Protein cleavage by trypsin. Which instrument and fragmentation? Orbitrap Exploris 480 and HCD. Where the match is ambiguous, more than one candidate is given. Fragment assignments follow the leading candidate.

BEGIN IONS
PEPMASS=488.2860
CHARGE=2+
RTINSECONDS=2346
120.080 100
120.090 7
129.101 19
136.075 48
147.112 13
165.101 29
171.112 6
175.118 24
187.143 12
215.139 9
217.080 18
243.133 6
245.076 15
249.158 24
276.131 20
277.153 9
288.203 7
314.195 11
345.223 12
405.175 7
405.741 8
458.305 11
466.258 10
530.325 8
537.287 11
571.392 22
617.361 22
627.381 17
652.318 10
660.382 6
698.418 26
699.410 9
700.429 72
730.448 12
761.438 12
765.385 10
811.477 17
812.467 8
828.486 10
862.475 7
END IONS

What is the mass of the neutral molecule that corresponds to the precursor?
M = (m/z − 1.00728) × 2 = 974.557 Da.

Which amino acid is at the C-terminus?
R = arginine.

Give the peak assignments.
175.118	y1 +R
345.223	y3 +AV
458.305	y4 +L
571.392	y5 +L
700.429	y6 +E
828.486	y7 +Q
276.131	b2 +FQ
405.175	b3 +E
405.741	y7-18^2
171.112	internal AV
215.139	internal EL-28
243.133	internal EL
120.080	imm F

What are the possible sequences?
FQELLAVR [confident]

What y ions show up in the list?
y1, y3, y4, y5, y6 and y7.

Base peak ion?
m/z 120.080 corresponds to imm F, i.e. the immonium ion of phenylalanine.

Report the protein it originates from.
Structural maintenance of chromosomes protein 6 homolog smc-6 (smc-6, G5EG17), residues 978 to 985.